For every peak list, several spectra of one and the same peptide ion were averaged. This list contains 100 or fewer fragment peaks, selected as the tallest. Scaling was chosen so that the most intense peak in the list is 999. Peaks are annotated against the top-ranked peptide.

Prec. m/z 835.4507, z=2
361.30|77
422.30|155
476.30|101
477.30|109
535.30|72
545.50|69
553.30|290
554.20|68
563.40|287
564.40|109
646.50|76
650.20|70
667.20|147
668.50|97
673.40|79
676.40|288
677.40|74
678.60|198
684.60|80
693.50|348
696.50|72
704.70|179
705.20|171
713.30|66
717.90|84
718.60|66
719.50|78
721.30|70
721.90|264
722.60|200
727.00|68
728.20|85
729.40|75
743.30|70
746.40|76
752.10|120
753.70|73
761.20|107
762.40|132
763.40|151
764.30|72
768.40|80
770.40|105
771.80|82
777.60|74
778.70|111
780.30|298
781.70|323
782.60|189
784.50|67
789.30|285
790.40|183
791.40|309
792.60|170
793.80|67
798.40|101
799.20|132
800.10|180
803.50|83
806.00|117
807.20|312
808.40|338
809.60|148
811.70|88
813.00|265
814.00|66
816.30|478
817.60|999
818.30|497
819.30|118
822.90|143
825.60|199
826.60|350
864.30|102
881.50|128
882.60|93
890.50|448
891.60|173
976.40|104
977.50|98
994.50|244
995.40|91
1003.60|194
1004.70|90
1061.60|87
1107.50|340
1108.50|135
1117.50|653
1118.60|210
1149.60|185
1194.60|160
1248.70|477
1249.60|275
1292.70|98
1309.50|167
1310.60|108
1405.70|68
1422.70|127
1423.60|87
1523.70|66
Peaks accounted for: 361.30 is y3 +LTK, 476.30 is y4 +D, 563.40 is y5 +S, 676.40 is y6 +L, 789.30 is y7 +L, 890.50 is y8 +T, 1003.60 is y9 +I, 1117.50 is y10 +N, 1248.70 is y11 +M, 693.50 is y12++ +H, 721.90 is y13++ +G, 778.70 is y14++ +L, 807.20 is y15++ +G, 422.30 is b5, 553.30 is b6 +M, 667.20 is b7 +N, 780.30 is b8 +I, 881.50 is b9 +T, 994.50 is b10 +L, 1107.50 is b11 +L, 1194.60 is b12 +S, 1309.50 is b13 +D, 1422.70 is b14 +L, 1523.70 is b15 +T, 535.30 is b6-H2O, 650.20 is b7-NH3, 763.40 is b8-NH3, 864.30 is b9-NH3, 976.40 is b10-H2O, 1292.70 is b13-NH3, 1405.70 is b14-NH3, 762.40 is b8-H2O or b15++, 826.60 is p-H2O++, 554.20 is b6 iso1, 564.40 is y5 iso1, 677.40 is y6 iso1, 764.30 is b8-NH3 iso1, 790.40 is y7 iso1, 882.60 is b9 iso1, 891.60 is y8 iso1, 995.40 is b10 iso1, 1004.70 is y9 iso1, 1108.50 is b11 iso1, 1118.60 is y10 iso1, 1249.60 is y11 iso1, 1310.60 is b13 iso1, 1423.60 is b14 iso1
Top hit: GGLGHMNITLLSDLTK
ID confidence: very high, 99%
Backbone bonds with an ion: 15 of 15 | Protein's organism: Rattus norvegicus | Residues whose order the peaks leave open: none

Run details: The sample was sourced from Rattus norvegicus. Fragmented by CID. MS2 resolution: low (0.5 m/z tolerance).